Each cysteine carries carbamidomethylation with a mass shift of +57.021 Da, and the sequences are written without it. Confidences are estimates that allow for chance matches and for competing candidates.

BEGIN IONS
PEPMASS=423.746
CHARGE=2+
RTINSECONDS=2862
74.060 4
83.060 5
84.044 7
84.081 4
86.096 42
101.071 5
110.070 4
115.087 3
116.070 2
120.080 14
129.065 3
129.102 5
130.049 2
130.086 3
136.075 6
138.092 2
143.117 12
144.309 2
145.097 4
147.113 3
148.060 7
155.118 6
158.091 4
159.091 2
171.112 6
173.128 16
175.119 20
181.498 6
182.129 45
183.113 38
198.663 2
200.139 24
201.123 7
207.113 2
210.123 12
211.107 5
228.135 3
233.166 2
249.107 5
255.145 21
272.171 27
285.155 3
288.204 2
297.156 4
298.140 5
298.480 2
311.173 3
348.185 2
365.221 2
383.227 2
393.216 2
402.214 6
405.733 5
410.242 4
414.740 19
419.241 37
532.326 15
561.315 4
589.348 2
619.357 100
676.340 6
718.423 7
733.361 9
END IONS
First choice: QVSLFPR
Certainty: very strong, 99%
Chemical formula: C39H63N11O10
Theoretical neutral mass: 845.4759 Da
Backbone bonds with an ion: 6 of 6
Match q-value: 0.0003
Protein: aspartate--tRNA ligase (TGME49_202530, S8F9A0)
Protein positions: 760-766
Taxon: Toxoplasma gondii
Peaks accounted for: {"619.36": "y5", "86.10": "L/I immonium", "183.11": "SL-H2O internal", "419.24": "y3", "272.17": "y2", "200.14": "a2", "255.15": "y2-NH3", "175.12": "y1", "414.74": "precursor-H2O++", "173.13": "SL-CO internal", "532.33": "y4", "120.08": "F immonium", "210.12": "b2-H2O", "84.04": "Q-NH3 immonium", "718.42": "y6", "201.12": "SL internal", "402.21": "y3-NH3", "101.07": "a1", "211.11": "b2-NH3", "298.14": "b3-NH3", "297.16": "b3-H2O", "410.24": "b4-H2O", "158.09": "y1-NH3", "228.14": "b2"}

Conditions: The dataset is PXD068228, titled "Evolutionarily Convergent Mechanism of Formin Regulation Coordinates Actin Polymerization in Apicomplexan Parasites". Source organism: Toxoplasma gondii ME49. Proteins were cut into peptides with trypsin. Acquired on Orbitrap Eclipse.